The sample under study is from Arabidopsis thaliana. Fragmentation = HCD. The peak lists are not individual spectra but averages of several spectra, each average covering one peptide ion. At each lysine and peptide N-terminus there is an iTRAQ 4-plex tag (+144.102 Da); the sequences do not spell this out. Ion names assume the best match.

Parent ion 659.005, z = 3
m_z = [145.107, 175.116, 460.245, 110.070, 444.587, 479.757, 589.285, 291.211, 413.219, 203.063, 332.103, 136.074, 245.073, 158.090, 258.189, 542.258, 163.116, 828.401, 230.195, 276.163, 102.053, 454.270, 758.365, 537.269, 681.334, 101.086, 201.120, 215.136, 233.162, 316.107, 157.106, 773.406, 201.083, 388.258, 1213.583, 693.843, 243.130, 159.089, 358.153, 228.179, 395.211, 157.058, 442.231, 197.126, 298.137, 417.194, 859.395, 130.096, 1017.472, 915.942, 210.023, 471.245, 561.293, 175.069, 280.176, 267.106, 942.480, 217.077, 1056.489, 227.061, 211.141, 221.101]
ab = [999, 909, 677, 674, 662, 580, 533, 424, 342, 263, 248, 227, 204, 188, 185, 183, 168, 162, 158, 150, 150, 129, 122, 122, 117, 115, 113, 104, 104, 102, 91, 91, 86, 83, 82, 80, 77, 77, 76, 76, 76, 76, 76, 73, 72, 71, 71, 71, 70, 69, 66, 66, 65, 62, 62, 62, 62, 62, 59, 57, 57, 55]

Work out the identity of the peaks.
145.11 tag ion, 175.12 y1, 460.25 b3, 110.07 Imm-H, 479.76 y7²⁺, 589.29 b4, 413.22 y3, 203.06 internal-SD, 332.10 internal-SDE, 245.07 internal-DE, 158.09 y1-NH3, 258.19 b1, 542.26 y4, 828.40 y6-NH3, 230.20 a1, 276.16 y2, 102.05 Imm-E, 758.37 y12²⁺, 537.27 y8²⁺, 681.33 y5-NH3, 215.14 internal-EL-CO, 316.11 internal-AED, 157.11 y1-H2O, 773.41 b6, 201.08 internal-AE, 693.84 y11²⁺, 243.13 internal-EL, 358.15 internal-DEL, 395.21 y3-H2O, 442.23 b3-H2O, 859.40 y14²⁺, 1017.47 b8, 471.25 y7-NH3²⁺, 561.29 a4, 175.07 internal-SD-CO, 267.11 internal-EH, 217.08 internal-DE-CO, 227.06 internal-DE-H2O

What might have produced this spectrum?
LSDELAEDLFREHTR
Estimated confidence: 99%